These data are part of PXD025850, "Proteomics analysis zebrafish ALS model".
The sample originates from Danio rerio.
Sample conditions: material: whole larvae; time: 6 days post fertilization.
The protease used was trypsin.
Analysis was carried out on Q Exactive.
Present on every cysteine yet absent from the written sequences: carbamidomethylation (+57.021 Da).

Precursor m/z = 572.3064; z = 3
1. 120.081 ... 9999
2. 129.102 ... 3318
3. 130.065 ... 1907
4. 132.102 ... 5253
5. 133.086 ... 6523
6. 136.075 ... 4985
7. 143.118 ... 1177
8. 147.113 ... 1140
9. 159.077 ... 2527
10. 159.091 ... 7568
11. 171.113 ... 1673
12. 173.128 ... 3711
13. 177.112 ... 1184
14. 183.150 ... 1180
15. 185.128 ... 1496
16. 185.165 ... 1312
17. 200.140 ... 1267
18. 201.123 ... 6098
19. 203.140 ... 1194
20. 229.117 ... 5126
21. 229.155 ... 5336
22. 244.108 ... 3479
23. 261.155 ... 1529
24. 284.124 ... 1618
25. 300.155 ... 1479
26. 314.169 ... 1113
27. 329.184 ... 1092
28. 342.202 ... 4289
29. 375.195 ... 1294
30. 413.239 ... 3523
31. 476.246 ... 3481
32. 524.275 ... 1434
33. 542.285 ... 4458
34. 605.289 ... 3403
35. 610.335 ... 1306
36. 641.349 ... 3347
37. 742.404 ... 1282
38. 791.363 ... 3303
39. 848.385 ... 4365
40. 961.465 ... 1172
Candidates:
1. VELAEVILGWETNNK (0.99)
Mods: none; Error: +2.1 ppm; Matched intensity: 57%; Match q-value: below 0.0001
Matched peaks:
  129.102 y1-H2O
  143.118 internal-LG-CO
  147.113 y1
  159.091 Imm-W
  171.113 internal-LG
  185.128 internal-LA
  201.123 a2
  229.117 b2
  244.108 internal-GW
  261.155 y2
  300.155 internal-AEV
  314.169 internal-ELA
  342.202 b3
  375.195 y3
  413.239 b4
  476.246 y4
  524.275 b5-H2O
  542.285 b5
  605.289 y5
  641.349 b6
  791.363 y6
  848.385 y7
  961.465 y8